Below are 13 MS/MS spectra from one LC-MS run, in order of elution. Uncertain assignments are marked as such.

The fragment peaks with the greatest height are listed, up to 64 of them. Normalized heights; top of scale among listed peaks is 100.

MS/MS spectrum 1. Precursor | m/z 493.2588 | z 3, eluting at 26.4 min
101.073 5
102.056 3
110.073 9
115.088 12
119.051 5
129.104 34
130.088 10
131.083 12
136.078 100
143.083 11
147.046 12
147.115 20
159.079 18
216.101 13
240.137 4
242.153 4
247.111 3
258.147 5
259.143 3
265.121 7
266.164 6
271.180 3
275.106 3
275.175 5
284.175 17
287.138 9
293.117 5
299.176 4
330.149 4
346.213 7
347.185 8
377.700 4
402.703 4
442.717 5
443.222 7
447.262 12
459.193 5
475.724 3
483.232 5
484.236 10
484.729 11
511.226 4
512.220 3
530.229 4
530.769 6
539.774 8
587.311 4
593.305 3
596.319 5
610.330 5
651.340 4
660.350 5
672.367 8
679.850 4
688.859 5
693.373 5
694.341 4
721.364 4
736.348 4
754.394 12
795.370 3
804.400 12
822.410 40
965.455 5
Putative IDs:
1. TGGAILTQHAES(+27.99)HK 0.85
Assigned peaks:
101.073 5 Q immonium
102.056 3 E immonium
110.073 9 H immonium
115.088 12 ?
119.051 5 ?
129.104 34 y1-H2O
130.088 10 y1-NH3
131.083 12 a2
136.078 100 ?
143.083 11 ?
147.046 12 ?
147.115 20 y1
159.079 18 b2
216.101 13 b3
240.137 4 ?
242.153 4 int(GAI)
247.111 3 ?
258.147 5 ?
259.143 3 a4
265.121 7 ?
266.164 6 y2-H2O
271.180 3 ?
275.106 3 ?
275.175 5 ?
284.175 17 y2
287.138 9 b4
293.117 5 ?
299.176 4 int(GGAI)
330.149 4 ?
346.213 7 ?
347.185 8 ?
377.700 4 ?
402.703 4 ?
442.717 5 ?
443.222 7 ?
447.262 12 ?
459.193 5 ?
475.724 3 ?
483.232 5 y8++
484.236 10 ?
484.729 11 ?
511.226 4 y4-NH3
512.220 3 ?
530.229 4 ?
530.769 6 y9-H2O++
539.774 8 y9++
587.311 4 y10-H2O++
593.305 3 ?
596.319 5 y10++
610.330 5 ?
651.340 4 y12-H2O++
660.350 5 y12++
672.367 8 ?
679.850 4 y13-H2O++
688.859 5 y13++
693.373 5 ?
694.341 4 ?
721.364 4 ?
736.348 4 y6
754.394 12 ?
795.370 3 ?
804.400 12 ?
822.410 40 ?
965.455 5 y8

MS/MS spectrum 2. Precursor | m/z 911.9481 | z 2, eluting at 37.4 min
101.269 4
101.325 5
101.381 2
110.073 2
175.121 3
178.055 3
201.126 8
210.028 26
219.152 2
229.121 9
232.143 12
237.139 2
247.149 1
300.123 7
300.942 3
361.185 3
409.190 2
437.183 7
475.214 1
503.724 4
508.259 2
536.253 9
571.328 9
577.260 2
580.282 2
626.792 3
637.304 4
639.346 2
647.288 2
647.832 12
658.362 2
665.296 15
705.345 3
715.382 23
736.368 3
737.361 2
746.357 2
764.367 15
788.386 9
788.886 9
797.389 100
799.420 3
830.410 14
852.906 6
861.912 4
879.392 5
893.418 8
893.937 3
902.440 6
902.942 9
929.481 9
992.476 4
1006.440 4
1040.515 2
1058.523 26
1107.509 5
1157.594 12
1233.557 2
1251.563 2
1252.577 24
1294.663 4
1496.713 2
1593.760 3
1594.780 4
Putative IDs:
1. VEPSDHVEVDGSPIEGR at M+1 0.99
Assigned peaks:
101.269 4 ?
101.325 5 ?
101.381 2 ?
110.073 2 H immonium
175.121 3 y1
178.055 3 ?
201.126 8 a2
210.028 26 ?
219.152 2 ?
229.121 9 b2
232.143 12 y2
237.139 2 int(HV)
247.149 1 ?
300.123 7 int(PSD)
300.942 3 ?
361.185 3 y3
409.190 2 ?
437.183 7 int(PSDH)
475.214 1 ?
503.724 4 ?
508.259 2 ?
536.253 9 int(PSDHV)
571.328 9 y5
577.260 2 ?
580.282 2 ?
626.792 3 ?
637.304 4 a6
639.346 2 ?
647.288 2 b6-H2O
647.832 12 y12++
658.362 2 y6
665.296 15 b6
705.345 3 y13++
715.382 23 y7
736.368 3 a7
737.361 2 ?
746.357 2 b7-H2O
764.367 15 b7
788.386 9 y15-H2O++
788.886 9 y15-H2O++ M+1
797.389 100 y15++
799.420 3 ?
830.410 14 y8
852.906 6 y16-H2O++
861.912 4 y16++
879.392 5 ?
893.418 8 b8
893.937 3 ?
902.440 6 precursor-H2O++
902.942 9 precursor-H2O++ M+1
929.481 9 y9
992.476 4 b9
1006.440 4 ?
1040.515 2 y10-H2O
1058.523 26 y10
1107.509 5 b10
1157.594 12 y11
1233.557 2 b12-H2O
1251.563 2 b12
1252.577 24 b12 M+1
1294.663 4 y12
1496.713 2 y14
1593.760 3 y15
1594.780 4 ?

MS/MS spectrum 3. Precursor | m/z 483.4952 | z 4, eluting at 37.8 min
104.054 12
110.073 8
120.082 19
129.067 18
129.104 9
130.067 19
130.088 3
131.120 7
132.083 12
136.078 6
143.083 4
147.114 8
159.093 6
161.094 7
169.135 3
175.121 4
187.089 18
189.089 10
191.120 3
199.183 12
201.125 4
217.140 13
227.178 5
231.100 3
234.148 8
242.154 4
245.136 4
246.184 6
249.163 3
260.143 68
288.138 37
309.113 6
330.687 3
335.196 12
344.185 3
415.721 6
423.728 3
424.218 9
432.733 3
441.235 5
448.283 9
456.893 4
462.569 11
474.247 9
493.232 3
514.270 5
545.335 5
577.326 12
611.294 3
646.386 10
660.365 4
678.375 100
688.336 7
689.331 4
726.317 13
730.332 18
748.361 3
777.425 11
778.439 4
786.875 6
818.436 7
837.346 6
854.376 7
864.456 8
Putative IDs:
1. LLMLSDDDHSNSPTTKR at M+1 0.60
Assigned peaks:
104.054 12 M immonium
110.073 8 H immonium
120.082 19 ?
129.067 18 ?
129.104 9 ?
130.067 19 ?
130.088 3 ?
131.120 7 ?
132.083 12 ?
136.078 6 ?
143.083 4 ?
147.114 8 ?
159.093 6 ?
161.094 7 ?
169.135 3 ?
175.121 4 y1
187.089 18 ?
189.089 10 ?
191.120 3 ?
199.183 12 a2
201.125 4 ?
217.140 13 ?
227.178 5 b2
231.100 3 ?
234.148 8 ?
242.154 4 ?
245.136 4 ?
246.184 6 ?
249.163 3 ?
260.143 68 ?
288.138 37 ?
309.113 6 ?
330.687 3 ?
335.196 12 ?
344.185 3 ?
415.721 6 ?
423.728 3 ?
424.218 9 ?
432.733 3 ?
441.235 5 ?
448.283 9 ?
456.893 4 ?
462.569 11 ?
474.247 9 ?
493.232 3 ?
514.270 5 y9++
545.335 5 ?
577.326 12 ?
611.294 3 ?
646.386 10 ?
660.365 4 ?
678.375 100 ?
688.336 7 ?
689.331 4 ?
726.317 13 ?
730.332 18 y13++
748.361 3 ?
777.425 11 ?
778.439 4 ?
786.875 6 y14++
818.436 7 ?
837.346 6 ?
854.376 7 ?
864.456 8 ?

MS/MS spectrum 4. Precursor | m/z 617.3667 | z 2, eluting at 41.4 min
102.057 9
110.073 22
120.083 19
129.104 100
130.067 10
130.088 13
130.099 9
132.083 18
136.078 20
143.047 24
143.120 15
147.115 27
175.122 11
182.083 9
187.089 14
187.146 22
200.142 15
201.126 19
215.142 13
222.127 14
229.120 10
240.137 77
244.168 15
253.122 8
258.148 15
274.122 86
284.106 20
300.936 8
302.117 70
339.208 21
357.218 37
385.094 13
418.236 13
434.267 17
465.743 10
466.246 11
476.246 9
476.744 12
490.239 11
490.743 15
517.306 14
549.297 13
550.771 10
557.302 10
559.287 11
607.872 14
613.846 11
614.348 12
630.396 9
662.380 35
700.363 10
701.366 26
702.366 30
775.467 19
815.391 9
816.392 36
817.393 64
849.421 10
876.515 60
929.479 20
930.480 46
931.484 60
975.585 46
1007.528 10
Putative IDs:
1. EKVTILDSSLK at M+1 0.99
Assigned peaks:
102.057 9 a1
110.073 22 ?
120.083 19 ?
129.104 100 y1-H2O
130.067 10 ?
130.088 13 y1-NH3
130.099 9 ?
132.083 18 ?
136.078 20 ?
143.047 24 ?
143.120 15 ?
147.115 27 y1
175.122 11 ?
182.083 9 ?
187.089 14 ?
187.146 22 ?
200.142 15 ?
201.126 19 ?
215.142 13 ?
222.127 14 ?
229.120 10 ?
240.137 77 b2-H2O
244.168 15 ?
253.122 8 ?
258.148 15 b2
274.122 86 ?
284.106 20 ?
300.936 8 ?
302.117 70 ?
339.208 21 b3-H2O
357.218 37 b3
385.094 13 ?
418.236 13 ?
434.267 17 y4
465.743 10 ?
466.246 11 ?
476.246 9 ?
476.744 12 ?
490.239 11 ?
490.743 15 ?
517.306 14 ?
549.297 13 y5
550.771 10 ?
557.302 10 ?
559.287 11 ?
607.872 14 ?
613.846 11 ?
614.348 12 ?
630.396 9 ?
662.380 35 y6
700.363 10 ?
701.366 26 ?
702.366 30 ?
775.467 19 y7
815.391 9 ?
816.392 36 ?
817.393 64 ?
849.421 10 ?
876.515 60 y8
929.479 20 ?
930.480 46 ?
931.484 60 ?
975.585 46 y9
1007.528 10 ?

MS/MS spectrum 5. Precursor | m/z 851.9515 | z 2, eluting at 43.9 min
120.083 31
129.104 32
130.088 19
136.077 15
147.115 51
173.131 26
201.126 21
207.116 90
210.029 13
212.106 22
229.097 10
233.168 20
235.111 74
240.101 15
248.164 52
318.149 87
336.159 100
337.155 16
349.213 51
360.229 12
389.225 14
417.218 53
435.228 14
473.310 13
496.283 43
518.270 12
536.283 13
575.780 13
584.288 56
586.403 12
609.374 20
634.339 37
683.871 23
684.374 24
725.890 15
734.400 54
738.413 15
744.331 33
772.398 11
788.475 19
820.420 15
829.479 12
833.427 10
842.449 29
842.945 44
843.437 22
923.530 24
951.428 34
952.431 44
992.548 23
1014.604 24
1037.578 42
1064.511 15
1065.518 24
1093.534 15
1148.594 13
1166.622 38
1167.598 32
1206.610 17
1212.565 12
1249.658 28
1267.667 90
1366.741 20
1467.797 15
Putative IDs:
1. SFTVTENGKEIFTTK at M+1 0.99
Assigned peaks:
120.083 31 F immonium
129.104 32 y1-H2O
130.088 19 y1-NH3
136.077 15 ?
147.115 51 y1
173.131 26 int(TV-CO)
201.126 21 int(TV)
207.116 90 a2
210.029 13 ?
212.106 22 ?
229.097 10 ?
233.168 20 ?
235.111 74 b2
240.101 15 ?
248.164 52 y2
318.149 87 b3-H2O
336.159 100 b3
337.155 16 ?
349.213 51 y3
360.229 12 ?
389.225 14 ?
417.218 53 b4-H2O
435.228 14 b4
473.310 13 ?
496.283 43 y4
518.270 12 b5-H2O
536.283 13 b5
575.780 13 ?
584.288 56 ?
586.403 12 ?
609.374 20 y5
634.339 37 y11++
683.871 23 y12++
684.374 24 y12++ M+1
725.890 15 y13-NH3++
734.400 54 y13++
738.413 15 y6
744.331 33 ?
772.398 11 ?
788.475 19 ?
820.420 15 ?
829.479 12 ?
833.427 10 ?
842.449 29 precursor-H2O++
842.945 44 precursor-H2O++ M+1
843.437 22 ?
923.530 24 y8
951.428 34 ?
952.431 44 ?
992.548 23 ?
1014.604 24 ?
1037.578 42 y9
1064.511 15 ?
1065.518 24 ?
1093.534 15 b10
1148.594 13 ?
1166.622 38 y10
1167.598 32 ?
1206.610 17 b11
1212.565 12 ?
1249.658 28 y11-H2O
1267.667 90 y11
1366.741 20 y12
1467.797 15 y13

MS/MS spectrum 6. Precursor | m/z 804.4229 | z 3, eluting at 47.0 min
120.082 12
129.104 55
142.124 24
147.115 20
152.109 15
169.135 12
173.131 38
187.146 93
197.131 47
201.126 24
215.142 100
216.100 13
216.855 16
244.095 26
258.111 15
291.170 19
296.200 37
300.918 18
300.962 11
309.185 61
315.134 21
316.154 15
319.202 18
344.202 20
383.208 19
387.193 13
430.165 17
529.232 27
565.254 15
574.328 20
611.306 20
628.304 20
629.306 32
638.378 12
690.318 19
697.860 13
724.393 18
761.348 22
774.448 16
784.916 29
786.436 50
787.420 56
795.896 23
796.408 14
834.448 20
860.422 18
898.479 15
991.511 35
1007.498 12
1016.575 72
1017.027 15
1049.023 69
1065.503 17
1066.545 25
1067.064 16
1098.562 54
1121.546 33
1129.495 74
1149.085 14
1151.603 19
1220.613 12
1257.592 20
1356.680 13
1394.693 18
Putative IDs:
1. LTVDGEQVVLVKPTTYM(+15.99)NDSGK at M+1 0.98
Assigned peaks:
120.082 12 ?
129.104 55 y1-H2O
142.124 24 ?
147.115 20 y1
152.109 15 ?
169.135 12 ?
173.131 38 ?
187.146 93 a2
197.131 47 b2-H2O
201.126 24 ?
215.142 100 b2
216.100 13 ?
216.855 16 ?
244.095 26 ?
258.111 15 ?
291.170 19 y3
296.200 37 b3-H2O
300.918 18 ?
300.962 11 ?
309.185 61 ?
315.134 21 int(GEQ)
316.154 15 int(TVD)
319.202 18 ?
344.202 20 ?
383.208 19 ?
387.193 13 ?
430.165 17 int(DGEQ)
529.232 27 ?
565.254 15 y10++
574.328 20 ?
611.306 20 ?
628.304 20 ?
629.306 32 y11++
638.378 12 ?
690.318 19 ?
697.860 13 ?
724.393 18 ?
761.348 22 ?
774.448 16 ?
784.916 29 y14++
786.436 50 ?
787.420 56 ?
795.896 23 ?
796.408 14 ?
834.448 20 y15++
860.422 18 ?
898.479 15 y16++
991.511 35 y18++
1007.498 12 ?
1016.575 72 ?
1017.027 15 y19-CH4SO++
1049.023 69 y19++
1065.503 17 y10-CH4SO
1066.545 25 ?
1067.064 16 ?
1098.562 54 y20++
1121.546 33 ?
1129.495 74 y10
1149.085 14 y21++
1151.603 19 ?
1220.613 12 ?
1257.592 20 y11
1356.680 13 ?
1394.693 18 ?

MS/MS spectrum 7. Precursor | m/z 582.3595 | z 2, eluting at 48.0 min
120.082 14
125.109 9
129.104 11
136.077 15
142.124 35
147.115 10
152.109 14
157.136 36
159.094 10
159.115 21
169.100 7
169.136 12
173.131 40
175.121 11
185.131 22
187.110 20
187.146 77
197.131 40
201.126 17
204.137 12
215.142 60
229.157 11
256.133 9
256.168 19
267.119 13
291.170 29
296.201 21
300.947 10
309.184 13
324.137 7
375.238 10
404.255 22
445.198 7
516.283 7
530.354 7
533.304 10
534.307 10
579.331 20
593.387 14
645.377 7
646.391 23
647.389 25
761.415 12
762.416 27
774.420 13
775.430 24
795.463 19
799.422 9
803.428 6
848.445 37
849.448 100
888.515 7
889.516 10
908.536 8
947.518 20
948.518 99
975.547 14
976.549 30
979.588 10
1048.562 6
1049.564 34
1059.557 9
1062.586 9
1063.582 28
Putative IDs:
1. AIAIAMPHVIK 0.45
Assigned peaks:
120.082 14 ?
125.109 9 ?
129.104 11 y1-H2O
136.077 15 ?
142.124 35 ?
147.115 10 y1
152.109 14 ?
157.136 36 a2
159.094 10 ?
159.115 21 ?
169.100 7 ?
169.136 12 ?
173.131 40 ?
175.121 11 ?
185.131 22 b2
187.110 20 ?
187.146 77 ?
197.131 40 ?
201.126 17 ?
204.137 12 ?
215.142 60 ?
229.157 11 ?
256.133 9 ?
256.168 19 b3
267.119 13 ?
291.170 29 ?
296.201 21 ?
300.947 10 ?
309.184 13 ?
324.137 7 ?
375.238 10 ?
404.255 22 ?
445.198 7 ?
516.283 7 ?
530.354 7 ?
533.304 10 ?
534.307 10 ?
579.331 20 ?
593.387 14 y5
645.377 7 ?
646.391 23 ?
647.389 25 ?
761.415 12 ?
762.416 27 ?
774.420 13 ?
775.430 24 ?
795.463 19 y7
799.422 9 ?
803.428 6 ?
848.445 37 ?
849.448 100 ?
888.515 7 ?
889.516 10 ?
908.536 8 ?
947.518 20 ?
948.518 99 ?
975.547 14 ?
976.549 30 ?
979.588 10 y9
1048.562 6 ?
1049.564 34 ?
1059.557 9 ?
1062.586 9 ?
1063.582 28 ?

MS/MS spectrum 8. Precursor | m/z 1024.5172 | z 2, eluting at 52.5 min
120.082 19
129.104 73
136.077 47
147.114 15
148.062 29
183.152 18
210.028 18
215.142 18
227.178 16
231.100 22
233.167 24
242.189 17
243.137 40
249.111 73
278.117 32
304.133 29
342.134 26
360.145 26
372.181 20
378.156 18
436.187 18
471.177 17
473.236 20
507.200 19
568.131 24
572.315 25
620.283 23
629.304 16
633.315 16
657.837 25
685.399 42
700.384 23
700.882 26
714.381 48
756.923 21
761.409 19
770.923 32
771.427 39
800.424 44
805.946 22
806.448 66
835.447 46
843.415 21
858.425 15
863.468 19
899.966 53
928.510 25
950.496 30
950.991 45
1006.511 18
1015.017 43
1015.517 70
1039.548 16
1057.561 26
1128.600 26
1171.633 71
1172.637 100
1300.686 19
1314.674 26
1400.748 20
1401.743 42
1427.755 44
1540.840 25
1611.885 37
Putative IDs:
1. KLSNEIDKEAGEILEETE at M+1 0.99
Assigned peaks:
120.082 19 ?
129.104 73 ?
136.077 47 ?
147.114 15 ?
148.062 29 y1
183.152 18 ?
210.028 18 ?
215.142 18 int(EI-CO)
227.178 16 int(IL)
231.100 22 y2-H2O
233.167 24 ?
242.189 17 b2
243.137 40 int(EI)
249.111 73 y2
278.117 32 ?
304.133 29 ?
342.134 26 ?
360.145 26 y3-H2O
372.181 20 int(LEE)
378.156 18 y3
436.187 18 ?
471.177 17 ?
473.236 20 ?
507.200 19 y4
568.131 24 ?
572.315 25 b5
620.283 23 y5
629.304 16 ?
633.315 16 ?
657.837 25 b12++
685.399 42 b6
700.384 23 ?
700.882 26 ?
714.381 48 b13++
756.923 21 ?
761.409 19 ?
770.923 32 b14++
771.427 39 b14++ M+1
800.424 44 b7
805.946 22 ?
806.448 66 ?
835.447 46 b15++
843.415 21 ?
858.425 15 ?
863.468 19 ?
899.966 53 b16++
928.510 25 ?
950.496 30 b17++
950.991 45 b17++ M+1
1006.511 18 ?
1015.017 43 precursor-H2O++
1015.517 70 precursor-H2O++ M+1
1039.548 16 b9-H2O
1057.561 26 b9
1128.600 26 b10
1171.633 71 ?
1172.637 100 ?
1300.686 19 ?
1314.674 26 b12
1400.748 20 ?
1401.743 42 ?
1427.755 44 b13
1540.840 25 b14
1611.885 37 ?

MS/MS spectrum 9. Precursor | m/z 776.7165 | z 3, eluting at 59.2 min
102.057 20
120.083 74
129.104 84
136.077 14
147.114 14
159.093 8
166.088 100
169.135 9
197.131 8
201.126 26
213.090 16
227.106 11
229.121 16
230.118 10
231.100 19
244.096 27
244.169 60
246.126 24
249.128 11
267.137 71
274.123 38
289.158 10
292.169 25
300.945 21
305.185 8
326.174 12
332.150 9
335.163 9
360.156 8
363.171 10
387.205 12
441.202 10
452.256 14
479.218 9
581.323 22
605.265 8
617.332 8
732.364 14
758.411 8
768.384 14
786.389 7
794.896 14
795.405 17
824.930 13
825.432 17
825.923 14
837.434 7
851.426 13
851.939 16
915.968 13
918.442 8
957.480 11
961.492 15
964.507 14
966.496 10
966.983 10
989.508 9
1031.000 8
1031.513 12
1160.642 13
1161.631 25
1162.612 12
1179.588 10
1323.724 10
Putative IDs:
1. KYPEVDWADKLDQIETETF at M+1 0.90
Assigned peaks:
102.057 20 E immonium
120.083 74 F immonium
129.104 84 ?
136.077 14 Y immonium
147.114 14 ?
159.093 8 W immonium
166.088 100 y1
169.135 9 ?
197.131 8 ?
201.126 26 ?
213.090 16 ?
227.106 11 ?
229.121 16 ?
230.118 10 ?
231.100 19 ?
244.096 27 ?
244.169 60 ?
246.126 24 ?
249.128 11 y2-H2O
267.137 71 y2
274.123 38 ?
289.158 10 ?
292.169 25 b2
300.945 21 ?
305.185 8 ?
326.174 12 int(PEV)
332.150 9 int(TET)
335.163 9 ?
360.156 8 ?
363.171 10 ?
387.205 12 ?
441.202 10 int(PEVD)
452.256 14 ?
479.218 9 y4-H2O
581.323 22 ?
605.265 8 ?
617.332 8 b5
732.364 14 b6
758.411 8 ?
768.384 14 ?
786.389 7 b13-NH3++
794.896 14 b13++
795.405 17 b13++ M+1
824.930 13 ?
825.432 17 ?
825.923 14 ?
837.434 7 ?
851.426 13 b14++
851.939 16 ?
915.968 13 b15++
918.442 8 b7
957.480 11 b16-H2O++
961.492 15 ?
964.507 14 ?
966.496 10 b16++
966.983 10 ?
989.508 9 ?
1031.000 8 b17++
1031.513 12 ?
1160.642 13 ?
1161.631 25 ?
1162.612 12 ?
1179.588 10 ?
1323.724 10 ?

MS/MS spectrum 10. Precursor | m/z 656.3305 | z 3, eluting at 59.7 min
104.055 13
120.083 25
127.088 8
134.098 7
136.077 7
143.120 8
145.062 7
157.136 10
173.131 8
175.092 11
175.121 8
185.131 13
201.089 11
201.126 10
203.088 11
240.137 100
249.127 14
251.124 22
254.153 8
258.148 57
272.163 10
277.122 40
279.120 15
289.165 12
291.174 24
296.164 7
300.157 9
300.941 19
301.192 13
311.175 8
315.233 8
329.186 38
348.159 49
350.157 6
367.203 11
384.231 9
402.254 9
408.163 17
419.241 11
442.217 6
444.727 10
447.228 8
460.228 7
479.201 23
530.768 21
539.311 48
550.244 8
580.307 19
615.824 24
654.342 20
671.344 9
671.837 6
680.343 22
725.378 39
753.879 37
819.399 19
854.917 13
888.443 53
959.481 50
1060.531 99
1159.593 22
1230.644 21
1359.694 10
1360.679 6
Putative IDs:
1. GSLAMFEAVTAYADHLNR at M+1 0.99
Assigned peaks:
104.055 13 M immonium
120.083 25 F immonium
127.088 8 ?
134.098 7 ?
136.077 7 Y immonium
143.120 8 ?
145.062 7 b2
157.136 10 int(LA-CO)
173.131 8 int(SL-CO)
175.092 11 int(AM-CO)
175.121 8 y1
185.131 13 int(LA)
201.089 11 int(EA)
201.126 10 int(SL)
203.088 11 int(AM)
240.137 100 b3-H2O
249.127 14 int(FE-CO)
251.124 22 int(MF-CO)
254.153 8 int(SLA-H2O)
258.148 57 b3
272.163 10 int(SLA)
277.122 40 int(FE)
279.120 15 int(MF)
289.165 12 y2
291.174 24 ?
296.164 7 ?
300.157 9 int(EAV)
300.941 19 ?
301.192 13 a4
311.175 8 b4-H2O
315.233 8 ?
329.186 38 b4
348.159 49 int(FEA)
350.157 6 int(AMF)
367.203 11 ?
384.231 9 ?
402.254 9 y3
408.163 17 int(MFE)
419.241 11 ?
442.217 6 b5-H2O
444.727 10 y7++
447.228 8 int(FEAV)
460.228 7 b5
479.201 23 int(AMFE)
530.768 21 y9++
539.311 48 y4
550.244 8 ?
580.307 19 y10++
615.824 24 y11++
654.342 20 y5
671.344 9 y12-H2O++
671.837 6 y12-NH3++
680.343 22 y12++
725.378 39 y6
753.879 37 y13++
819.399 19 y14++
854.917 13 y15++
888.443 53 y7
959.481 50 y8
1060.531 99 y9
1159.593 22 y10
1230.644 21 y11
1359.694 10 y12
1360.679 6 ?

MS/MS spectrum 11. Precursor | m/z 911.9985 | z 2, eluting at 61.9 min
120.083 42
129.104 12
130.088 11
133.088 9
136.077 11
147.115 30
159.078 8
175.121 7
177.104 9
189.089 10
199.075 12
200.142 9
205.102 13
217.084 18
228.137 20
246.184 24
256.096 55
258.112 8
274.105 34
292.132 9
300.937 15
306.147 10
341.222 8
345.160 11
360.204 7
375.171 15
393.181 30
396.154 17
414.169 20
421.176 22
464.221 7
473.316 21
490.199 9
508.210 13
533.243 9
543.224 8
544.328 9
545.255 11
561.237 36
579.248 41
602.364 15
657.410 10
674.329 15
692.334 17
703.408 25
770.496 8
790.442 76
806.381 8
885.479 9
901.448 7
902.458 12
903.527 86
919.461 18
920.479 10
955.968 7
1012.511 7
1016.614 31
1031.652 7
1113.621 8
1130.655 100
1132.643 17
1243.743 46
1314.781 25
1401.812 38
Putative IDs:
1. DTGFSAINILSTENLVK at M+1 0.99
Assigned peaks:
120.083 42 F immonium
129.104 12 y1-H2O
130.088 11 y1-NH3
133.088 9 ?
136.077 11 ?
147.115 30 y1
159.078 8 int(TG)
175.121 7 ?
177.104 9 ?
189.089 10 a2
199.075 12 b2-H2O
200.142 9 int(IN-CO)
205.102 13 ?
217.084 18 b2
228.137 20 int(IN)
246.184 24 y2
256.096 55 b3-H2O
258.112 8 ?
274.105 34 b3
292.132 9 int(GFS)
300.937 15 ?
306.147 10 int(TGF)
341.222 8 int(INI)
345.160 11 ?
360.204 7 ?
375.171 15 ?
393.181 30 a4
396.154 17 ?
414.169 20 ?
421.176 22 b4
464.221 7 ?
473.316 21 y4
490.199 9 b5-H2O
508.210 13 b5
533.243 9 ?
543.224 8 ?
544.328 9 ?
545.255 11 ?
561.237 36 b6-H2O
579.248 41 b6
602.364 15 y5
657.410 10 ?
674.329 15 b7-H2O
692.334 17 b7
703.408 25 y6
770.496 8 ?
790.442 76 y7
806.381 8 b8
885.479 9 ?
901.448 7 b9-H2O
902.458 12 b9-H2O M+1
903.527 86 y8
919.461 18 b9
920.479 10 ?
955.968 7 ?
1012.511 7 ?
1016.614 31 y9
1031.652 7 ?
1113.621 8 y10-NH3
1130.655 100 y10
1132.643 17 ?
1243.743 46 y11
1314.781 25 y12
1401.812 38 y13

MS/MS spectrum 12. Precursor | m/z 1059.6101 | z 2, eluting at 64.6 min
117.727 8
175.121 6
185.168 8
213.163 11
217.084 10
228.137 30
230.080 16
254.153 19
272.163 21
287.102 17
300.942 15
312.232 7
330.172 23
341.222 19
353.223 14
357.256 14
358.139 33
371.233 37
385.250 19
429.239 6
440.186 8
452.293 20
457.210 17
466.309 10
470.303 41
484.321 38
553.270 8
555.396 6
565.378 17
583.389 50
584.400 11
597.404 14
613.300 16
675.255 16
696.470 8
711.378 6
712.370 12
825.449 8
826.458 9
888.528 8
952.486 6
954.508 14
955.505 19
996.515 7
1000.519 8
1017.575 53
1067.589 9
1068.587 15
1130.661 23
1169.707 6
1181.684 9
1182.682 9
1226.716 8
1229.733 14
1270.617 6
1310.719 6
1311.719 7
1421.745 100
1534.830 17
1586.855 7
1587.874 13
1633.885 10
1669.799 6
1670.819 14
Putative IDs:
1. ISAIVVIPSALTSQLSDFQK at M+1 0.90
Assigned peaks:
117.727 8 ?
175.121 6 ?
185.168 8 ?
213.163 11 ?
217.084 10 ?
228.137 30 ?
230.080 16 ?
254.153 19 b3-H2O
272.163 21 b3
287.102 17 ?
300.942 15 ?
312.232 7 int(IVV)
330.172 23 ?
341.222 19 ?
353.223 14 ?
357.256 14 a4
358.139 33 ?
371.233 37 int(SAIV)
385.250 19 b4
429.239 6 ?
440.186 8 ?
452.293 20 ?
457.210 17 ?
466.309 10 b5-H2O
470.303 41 ?
484.321 38 b5
553.270 8 ?
555.396 6 a6
565.378 17 b6-H2O
583.389 50 b6
584.400 11 ?
597.404 14 ?
613.300 16 ?
675.255 16 ?
696.470 8 b7
711.378 6 y13++
712.370 12 ?
825.449 8 ?
826.458 9 ?
888.528 8 ?
952.486 6 y8
954.508 14 ?
955.505 19 ?
996.515 7 ?
1000.519 8 ?
1017.575 53 ?
1067.589 9 ?
1068.587 15 ?
1130.661 23 ?
1169.707 6 ?
1181.684 9 ?
1182.682 9 ?
1226.716 8 ?
1229.733 14 ?
1270.617 6 ?
1310.719 6 ?
1311.719 7 ?
1421.745 100 y13
1534.830 17 y14
1586.855 7 ?
1587.874 13 ?
1633.885 10 y15
1669.799 6 ?
1670.819 14 ?

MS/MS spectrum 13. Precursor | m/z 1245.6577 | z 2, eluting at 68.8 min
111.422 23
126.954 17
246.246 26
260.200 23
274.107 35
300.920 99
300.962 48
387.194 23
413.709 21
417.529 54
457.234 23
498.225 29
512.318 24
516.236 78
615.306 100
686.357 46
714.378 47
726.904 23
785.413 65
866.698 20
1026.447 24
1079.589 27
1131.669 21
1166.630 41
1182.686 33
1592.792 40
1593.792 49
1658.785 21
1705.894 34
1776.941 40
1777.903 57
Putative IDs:
1. ASDIEVVAIN(-17.03)DLTSPDM(+15.99)LAYLLK 0.35
Assigned peaks:
111.422 23 ?
126.954 17 ?
246.246 26 ?
260.200 23 y2
274.107 35 b3
300.920 99 ?
300.962 48 ?
387.194 23 b4
413.709 21 ?
417.529 54 ?
457.234 23 int(DIEV)
498.225 29 b5-H2O
512.318 24 ?
516.236 78 b5
615.306 100 b6
686.357 46 ?
714.378 47 b7
726.904 23 ?
785.413 65 b8
866.698 20 ?
1026.447 24 ?
1079.589 27 y9
1131.669 21 ?
1166.630 41 y10
1182.686 33 ?
1592.792 40 y14
1593.792 49 y14 M+1
1658.785 21 ?
1705.894 34 y15
1776.941 40 y16
1777.903 57 ?

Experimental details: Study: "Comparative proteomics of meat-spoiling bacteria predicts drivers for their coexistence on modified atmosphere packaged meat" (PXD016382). Sample details: material: bacterial cells; medium: meat simulation medium; time: exponential growth phase. Peptides were produced with trypsin as the protease. Instrument: Q Exactive HF-X; fragmentation: HCD.